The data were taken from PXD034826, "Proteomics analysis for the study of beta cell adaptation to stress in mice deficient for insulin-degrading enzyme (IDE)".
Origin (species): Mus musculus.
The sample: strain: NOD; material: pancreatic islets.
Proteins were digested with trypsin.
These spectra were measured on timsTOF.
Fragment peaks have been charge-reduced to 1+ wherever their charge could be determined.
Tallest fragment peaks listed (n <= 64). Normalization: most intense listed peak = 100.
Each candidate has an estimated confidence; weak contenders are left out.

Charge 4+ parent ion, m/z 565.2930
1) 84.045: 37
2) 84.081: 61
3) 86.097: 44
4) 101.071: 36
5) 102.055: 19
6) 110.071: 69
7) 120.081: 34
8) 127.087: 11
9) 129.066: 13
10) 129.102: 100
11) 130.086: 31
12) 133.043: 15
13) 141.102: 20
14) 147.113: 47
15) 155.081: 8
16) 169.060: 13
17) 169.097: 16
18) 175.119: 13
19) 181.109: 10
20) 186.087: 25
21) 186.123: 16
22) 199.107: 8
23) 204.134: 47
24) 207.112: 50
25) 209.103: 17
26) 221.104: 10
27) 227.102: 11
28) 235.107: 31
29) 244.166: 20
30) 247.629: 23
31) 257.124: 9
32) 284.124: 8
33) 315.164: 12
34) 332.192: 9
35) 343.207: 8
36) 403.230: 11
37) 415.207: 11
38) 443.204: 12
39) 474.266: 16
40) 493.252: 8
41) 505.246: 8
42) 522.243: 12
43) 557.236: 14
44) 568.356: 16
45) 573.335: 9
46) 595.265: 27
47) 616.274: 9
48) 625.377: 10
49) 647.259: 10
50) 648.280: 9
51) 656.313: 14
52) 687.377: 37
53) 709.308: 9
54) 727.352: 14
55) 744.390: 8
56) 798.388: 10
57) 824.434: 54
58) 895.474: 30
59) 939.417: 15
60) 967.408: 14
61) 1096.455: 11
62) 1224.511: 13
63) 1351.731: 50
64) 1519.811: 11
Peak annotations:
175.119 → y_1
343.207 → y_3
568.356 → y_5
1351.731 → y_11
1519.811 → y_13
186.087 → b_2
257.124 → b_3
169.060 → b_2-17
84.045 → E-18 immonium
84.081 → K-17 immonium
101.071 → Q immonium
102.055 → E immonium
What it could be:
- GQAGPEGAAPAPEEDK[Carbamidomethyl]KPKPAR | very weak
- GQAGPEGAAPAPEEDKK[Carbamidomethyl]PKPAR | very weak
- GQAGPEGAAPAPE[Carbamidomethyl]EDKKPKPAR | very weak
- GQAGPEGAAPAPEED[Carbamidomethyl]KKPKPAR | very weak